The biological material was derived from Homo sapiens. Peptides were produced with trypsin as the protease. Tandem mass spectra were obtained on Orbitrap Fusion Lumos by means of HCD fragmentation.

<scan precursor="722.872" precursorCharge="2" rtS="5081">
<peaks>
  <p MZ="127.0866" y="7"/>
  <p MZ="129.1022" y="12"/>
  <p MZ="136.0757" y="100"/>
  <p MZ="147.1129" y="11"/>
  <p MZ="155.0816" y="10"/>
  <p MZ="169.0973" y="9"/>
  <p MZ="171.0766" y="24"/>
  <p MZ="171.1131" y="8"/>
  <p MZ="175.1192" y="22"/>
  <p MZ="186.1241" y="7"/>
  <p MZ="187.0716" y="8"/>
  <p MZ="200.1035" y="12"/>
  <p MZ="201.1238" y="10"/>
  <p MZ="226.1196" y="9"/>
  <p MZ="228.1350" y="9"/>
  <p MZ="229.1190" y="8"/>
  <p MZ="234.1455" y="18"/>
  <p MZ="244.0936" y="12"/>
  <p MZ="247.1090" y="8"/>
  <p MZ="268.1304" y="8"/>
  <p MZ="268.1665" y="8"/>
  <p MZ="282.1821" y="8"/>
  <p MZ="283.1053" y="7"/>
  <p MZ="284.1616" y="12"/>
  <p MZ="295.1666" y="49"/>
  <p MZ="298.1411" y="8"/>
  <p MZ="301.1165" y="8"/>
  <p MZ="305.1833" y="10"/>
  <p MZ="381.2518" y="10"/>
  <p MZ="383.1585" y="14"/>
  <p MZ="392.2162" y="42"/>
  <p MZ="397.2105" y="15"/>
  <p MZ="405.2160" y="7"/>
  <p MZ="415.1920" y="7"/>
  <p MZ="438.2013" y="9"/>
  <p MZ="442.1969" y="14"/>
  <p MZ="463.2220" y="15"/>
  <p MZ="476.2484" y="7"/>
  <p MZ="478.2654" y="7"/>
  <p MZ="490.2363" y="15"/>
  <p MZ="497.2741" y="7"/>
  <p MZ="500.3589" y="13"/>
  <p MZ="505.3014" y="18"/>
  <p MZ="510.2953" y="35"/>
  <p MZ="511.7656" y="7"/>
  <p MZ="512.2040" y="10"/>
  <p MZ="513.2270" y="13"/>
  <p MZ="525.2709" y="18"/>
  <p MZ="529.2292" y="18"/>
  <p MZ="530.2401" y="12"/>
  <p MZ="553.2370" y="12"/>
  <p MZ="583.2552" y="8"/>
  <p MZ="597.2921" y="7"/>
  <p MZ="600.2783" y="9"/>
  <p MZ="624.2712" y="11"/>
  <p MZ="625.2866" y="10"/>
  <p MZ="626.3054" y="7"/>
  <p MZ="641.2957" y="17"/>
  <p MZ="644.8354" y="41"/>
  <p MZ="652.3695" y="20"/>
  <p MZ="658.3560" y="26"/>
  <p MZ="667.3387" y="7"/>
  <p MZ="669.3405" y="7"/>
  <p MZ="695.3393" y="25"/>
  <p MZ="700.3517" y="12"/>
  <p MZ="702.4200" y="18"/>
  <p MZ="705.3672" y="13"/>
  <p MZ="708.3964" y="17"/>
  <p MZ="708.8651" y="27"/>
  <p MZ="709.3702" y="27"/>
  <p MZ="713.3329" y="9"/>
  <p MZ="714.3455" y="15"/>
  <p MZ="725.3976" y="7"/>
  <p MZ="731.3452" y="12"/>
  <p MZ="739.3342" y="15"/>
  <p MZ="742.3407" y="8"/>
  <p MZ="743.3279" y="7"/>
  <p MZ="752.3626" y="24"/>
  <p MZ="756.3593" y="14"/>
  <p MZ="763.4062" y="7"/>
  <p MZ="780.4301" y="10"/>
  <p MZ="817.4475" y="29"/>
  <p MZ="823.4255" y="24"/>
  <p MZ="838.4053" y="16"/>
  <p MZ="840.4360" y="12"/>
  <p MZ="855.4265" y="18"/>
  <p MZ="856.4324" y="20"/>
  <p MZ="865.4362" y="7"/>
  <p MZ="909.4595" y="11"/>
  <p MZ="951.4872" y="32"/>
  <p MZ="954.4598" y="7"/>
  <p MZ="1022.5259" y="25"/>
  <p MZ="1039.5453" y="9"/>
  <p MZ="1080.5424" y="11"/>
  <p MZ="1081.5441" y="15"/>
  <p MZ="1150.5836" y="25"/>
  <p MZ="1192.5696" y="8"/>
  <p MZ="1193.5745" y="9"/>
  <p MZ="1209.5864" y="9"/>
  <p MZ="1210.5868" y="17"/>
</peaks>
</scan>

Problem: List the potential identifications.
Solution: LPAVEPTDQAQYL
Estimated probability: 99%
Runners-up: none

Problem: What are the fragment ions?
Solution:
m/z 136.0757: imm. Y
m/z 268.1665: internal-PAV
m/z 282.1821: b3
m/z 295.1666: y2
m/z 381.2518: b4
m/z 397.2105: internal-PAVE
m/z 405.2160: y3-H2O
m/z 442.1969: internal-PTDQ
m/z 510.2953: b5
m/z 641.2957: internal-PTDQAQ
m/z 708.3964: b7
m/z 823.4255: b8
m/z 838.4053: y7
m/z 951.4872: b9
m/z 1022.5259: b10
m/z 1150.5836: b11

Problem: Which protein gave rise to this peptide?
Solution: Basement membrane-specific heparan sulfate proteoglycan core protein (HSPG2, P98160), residues 1920 to 1932.

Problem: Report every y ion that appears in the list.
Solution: y2 and y7.